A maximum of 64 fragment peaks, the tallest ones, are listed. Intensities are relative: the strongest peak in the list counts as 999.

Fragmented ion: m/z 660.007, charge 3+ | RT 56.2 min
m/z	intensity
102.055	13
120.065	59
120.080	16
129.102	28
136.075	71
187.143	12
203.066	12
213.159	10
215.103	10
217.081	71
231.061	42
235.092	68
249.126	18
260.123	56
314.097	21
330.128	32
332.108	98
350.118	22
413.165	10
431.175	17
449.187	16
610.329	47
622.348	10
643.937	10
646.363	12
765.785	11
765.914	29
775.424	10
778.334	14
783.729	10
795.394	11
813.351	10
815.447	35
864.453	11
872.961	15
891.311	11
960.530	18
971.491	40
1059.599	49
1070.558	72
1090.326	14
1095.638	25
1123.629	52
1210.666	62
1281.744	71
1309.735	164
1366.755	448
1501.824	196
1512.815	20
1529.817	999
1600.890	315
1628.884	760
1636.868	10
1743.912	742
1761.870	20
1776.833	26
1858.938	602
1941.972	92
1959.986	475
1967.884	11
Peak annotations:
mz,ion
102.055,y1-H2O+
120.065,y1+
120.080,imm(F)
136.075,imm(Y)
203.066,int. DD-CO
215.103,int. VD
217.081,y2-H2O+
231.061,int. DD
235.092,y2+
330.128,int. VDD
332.108,y3-H2O+
350.118,y3+
431.175,y4-H2O+
449.187,y4+
610.329,b6+
646.363,b12-H2O++
1095.638,a10+
1123.629,b10+
1210.666,b11+
1281.744,a12+
1309.735,b12+
1366.755,b13+
1501.824,a14+
1529.817,b14+
1600.890,a15+
1628.884,b15+
1743.912,b16+
1858.938,b17+
Top hit: RPGLGEPRFISVGYVDDT (confident, 99%)
Mods: none; Chemical formula: C88H136N24O28; Explained intensity: 81%; Bonds covered: 9 of 17; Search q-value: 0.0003

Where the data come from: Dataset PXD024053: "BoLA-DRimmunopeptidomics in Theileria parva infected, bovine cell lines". Taxon: Bos taurus. Cell lysis, BoLA-I depletion then BoLA-DR immunoaffinity capture (ILA-21), acid elution, RP-HPLC fractionation with odd/even pooling; nanoLC-MS/MS on PepMap C18, HCD top20 on Orbitrap Fusion Lumos or Q Exactive HF-X. Sample preparation did not include digestion with a protease.